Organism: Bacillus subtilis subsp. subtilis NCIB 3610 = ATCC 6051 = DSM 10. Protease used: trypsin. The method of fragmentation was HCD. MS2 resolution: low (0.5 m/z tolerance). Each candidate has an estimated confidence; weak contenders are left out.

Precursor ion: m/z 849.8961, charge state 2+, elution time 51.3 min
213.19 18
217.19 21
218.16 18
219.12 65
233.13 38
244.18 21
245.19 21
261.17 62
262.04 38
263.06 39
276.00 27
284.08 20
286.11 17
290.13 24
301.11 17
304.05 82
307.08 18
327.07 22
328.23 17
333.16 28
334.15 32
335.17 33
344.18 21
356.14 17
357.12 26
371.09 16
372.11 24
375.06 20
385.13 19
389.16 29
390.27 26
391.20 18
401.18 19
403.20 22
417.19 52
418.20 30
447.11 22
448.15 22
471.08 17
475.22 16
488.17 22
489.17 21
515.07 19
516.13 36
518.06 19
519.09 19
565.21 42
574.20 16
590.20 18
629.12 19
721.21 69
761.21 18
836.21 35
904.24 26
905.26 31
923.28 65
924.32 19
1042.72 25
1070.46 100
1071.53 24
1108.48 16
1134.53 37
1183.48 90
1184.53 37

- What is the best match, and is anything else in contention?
  GDMIVLFSDGVTEC[Carbamidomethyl]R
How sure: firm, 99%

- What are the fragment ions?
  y_9 = 1070.46, y_10 = 1183.48, b_3 = 304.05, y_6 = 721.21, y_8 = 923.28, b_4 = 417.19, y_4 = 565.21, y_10 M+1 = 1184.53, b_11 = 1134.53, b_5 = 516.13, y_7 = 836.21, y_2 = 335.17, a_4 = 389.16, a_3 = 276.00, y_9 M+1 = 1071.53, y_3-NH3 = 447.11, a_5 = 488.17, y_8 M+1 = 924.32, b_6 = 629.12, b_3-H2O = 286.11

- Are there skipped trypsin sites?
  None were missed.

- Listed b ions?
  b3, b4, b5, b6 and b11.

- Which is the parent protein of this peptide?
  Phosphoserine phosphatase RsbU (rsbU, P40399), residues 266 to 280.

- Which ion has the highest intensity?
  Ion y_9 is the peak at m/z 1070.46: the last 9 residues (FSDGVTECR), charge 1+.